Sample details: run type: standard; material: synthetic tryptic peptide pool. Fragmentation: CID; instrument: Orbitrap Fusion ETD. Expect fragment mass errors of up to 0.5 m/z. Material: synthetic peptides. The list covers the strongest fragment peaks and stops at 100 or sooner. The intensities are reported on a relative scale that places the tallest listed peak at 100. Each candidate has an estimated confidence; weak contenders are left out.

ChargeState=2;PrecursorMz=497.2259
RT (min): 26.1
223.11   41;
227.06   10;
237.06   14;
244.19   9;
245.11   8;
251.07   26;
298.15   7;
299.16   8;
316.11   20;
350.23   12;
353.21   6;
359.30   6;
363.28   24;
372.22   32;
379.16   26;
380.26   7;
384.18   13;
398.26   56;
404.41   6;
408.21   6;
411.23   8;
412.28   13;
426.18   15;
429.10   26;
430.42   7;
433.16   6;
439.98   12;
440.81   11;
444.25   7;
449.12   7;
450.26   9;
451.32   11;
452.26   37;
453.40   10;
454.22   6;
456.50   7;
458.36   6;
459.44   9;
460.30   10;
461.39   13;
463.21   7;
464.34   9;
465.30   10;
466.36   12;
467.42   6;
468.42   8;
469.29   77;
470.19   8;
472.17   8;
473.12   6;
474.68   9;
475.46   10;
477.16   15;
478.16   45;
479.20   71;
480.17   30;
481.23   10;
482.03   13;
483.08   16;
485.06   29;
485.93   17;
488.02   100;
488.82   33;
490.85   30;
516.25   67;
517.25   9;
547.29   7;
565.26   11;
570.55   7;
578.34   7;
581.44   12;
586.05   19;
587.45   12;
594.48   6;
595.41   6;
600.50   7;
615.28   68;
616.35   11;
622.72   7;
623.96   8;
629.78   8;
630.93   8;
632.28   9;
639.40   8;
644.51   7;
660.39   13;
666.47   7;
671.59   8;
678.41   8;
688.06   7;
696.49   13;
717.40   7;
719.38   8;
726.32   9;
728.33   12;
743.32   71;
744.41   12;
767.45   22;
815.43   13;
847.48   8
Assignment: SYQVSLHC[Carbamidomethyl]
Est. probability: 99%
PTMs: carbamidomethylation on C8
Chemical formula: C42H64N12O14S
Calculated mass: 992.4386 Da
Mass error: -1.3 ppm
Share of listed intensity explained: 37%
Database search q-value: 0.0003
Precursor neutral mass: 992.437 Da
Residues whose order the peaks leave open: S1-Y2
Assigned peaks: {"a2": 223.11, "b2": 251.07, "y2-H2O": 298.15, "y2": 316.11, "y6²⁺": 372.22, "b3": 379.16, "b3+i": 380.26, "y3-H2O": 411.23, "y3": 429.10, "b4": 478.16, "precursor-H2O²⁺": 488.02, "y4": 516.25, "y4+i": 517.25, "b5-H2O": 547.29, "b5": 565.26, "y5": 615.28, "y5+i": 616.35, "b6": 678.41, "y6-NH3": 726.32, "y6": 743.32, "y6+i": 744.41, "b7": 815.43}